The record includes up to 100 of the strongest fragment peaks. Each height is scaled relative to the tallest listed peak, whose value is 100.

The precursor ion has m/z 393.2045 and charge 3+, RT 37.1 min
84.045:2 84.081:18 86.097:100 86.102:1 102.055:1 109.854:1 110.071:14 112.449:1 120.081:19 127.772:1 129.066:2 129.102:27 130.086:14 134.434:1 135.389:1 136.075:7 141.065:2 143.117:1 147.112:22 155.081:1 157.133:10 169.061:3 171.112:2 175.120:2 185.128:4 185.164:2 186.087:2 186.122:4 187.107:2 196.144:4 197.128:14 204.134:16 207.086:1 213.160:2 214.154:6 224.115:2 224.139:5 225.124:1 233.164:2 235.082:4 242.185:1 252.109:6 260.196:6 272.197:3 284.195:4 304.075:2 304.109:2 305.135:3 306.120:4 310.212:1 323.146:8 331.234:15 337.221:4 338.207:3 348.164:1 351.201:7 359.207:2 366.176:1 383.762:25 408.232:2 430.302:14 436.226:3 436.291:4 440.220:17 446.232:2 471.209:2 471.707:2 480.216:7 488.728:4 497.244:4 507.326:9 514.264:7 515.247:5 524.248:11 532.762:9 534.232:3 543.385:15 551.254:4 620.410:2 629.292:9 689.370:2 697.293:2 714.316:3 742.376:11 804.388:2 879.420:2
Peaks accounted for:
86.097 → Imm-L/I
129.102 → y1-H2O
147.112 → y1
120.081 → Imm-F
84.081 → Imm-K-NH3
440.220 → y7++
204.134 → y2
110.071 → Imm-H
130.086 → y1-NH3
524.248 → y9-NH3++
742.376 → y6
157.133 → a2
629.292 → y5
532.762 → y9++
323.146 → internal ANH
480.216 → internal NHLD
136.075 → Imm-Y
351.201 → y3
514.264 → y4
252.109 → internal NH
186.122 → y2-H2O
488.728 → y8-NH3++
497.244 → y8++
185.128 → b2
436.226 → b4
408.232 → a4
186.087 → internal AN
224.115 → internal NH-CO
187.107 → y2-NH3
366.176 → internal HLD
Best hit: LANHLDYFGK - 0.99
Mods: none
Residues whose order the peaks leave open: none

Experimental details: The origin of the sample is Maribacter sp. MAR_2009_72. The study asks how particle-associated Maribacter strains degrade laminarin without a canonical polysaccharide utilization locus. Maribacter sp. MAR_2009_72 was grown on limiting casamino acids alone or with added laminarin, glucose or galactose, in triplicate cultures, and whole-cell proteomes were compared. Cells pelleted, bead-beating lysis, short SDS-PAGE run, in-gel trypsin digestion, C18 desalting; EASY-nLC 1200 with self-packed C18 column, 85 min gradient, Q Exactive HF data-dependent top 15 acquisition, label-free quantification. For digestion, trypsin was used. Setup: Q Exactive HF, HCD.